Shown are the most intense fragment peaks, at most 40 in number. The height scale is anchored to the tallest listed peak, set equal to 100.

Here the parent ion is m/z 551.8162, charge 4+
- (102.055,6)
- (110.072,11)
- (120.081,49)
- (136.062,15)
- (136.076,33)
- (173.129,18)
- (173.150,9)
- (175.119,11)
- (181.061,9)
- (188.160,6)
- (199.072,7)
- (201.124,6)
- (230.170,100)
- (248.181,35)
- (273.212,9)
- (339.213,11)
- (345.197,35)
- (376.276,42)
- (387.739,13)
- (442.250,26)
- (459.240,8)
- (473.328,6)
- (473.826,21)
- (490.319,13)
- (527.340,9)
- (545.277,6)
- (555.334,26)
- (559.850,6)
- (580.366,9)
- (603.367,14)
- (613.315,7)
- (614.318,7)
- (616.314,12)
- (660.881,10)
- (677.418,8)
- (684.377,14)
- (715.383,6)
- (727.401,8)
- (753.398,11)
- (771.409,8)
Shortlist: {"[TMT6plex]-DPLESIDSGDK[TMT6plex]VNK[TMT6plex]": 0.99}
Molecular formula: C87[13C]12H165N20[15N]3O32
Theoretical neutral mass: 2203.2305 Da
Mass error: +2.4 ppm
Backbone bonds with an ion: 11 of 13
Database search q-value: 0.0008
Protein: Mg-protoporphyrin IX chelatase (chlI, Q4G388)
Protein's organism: Emiliania huxleyi
Order not shown by the fragments: G9-D10, K11-V12
Identified fragments: 230.170 (whole tag), 376.276 (y1), 345.197 (b1), 442.250 (b2), 555.334 (b3), 473.826 (y4²⁺), 603.367 (y7²⁺), 684.377 (b4), 490.319 (y2), 753.398 (b5-H2O), 660.881 (y8²⁺), 527.340 (a3), 771.409 (b5), 102.055 (immonium E), 559.850 (y6²⁺)

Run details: Sample: Emiliania huxleyi. Protein digestion was performed with trypsin. Fragment spectra were generated by HCD and measured on Q Exactive HF.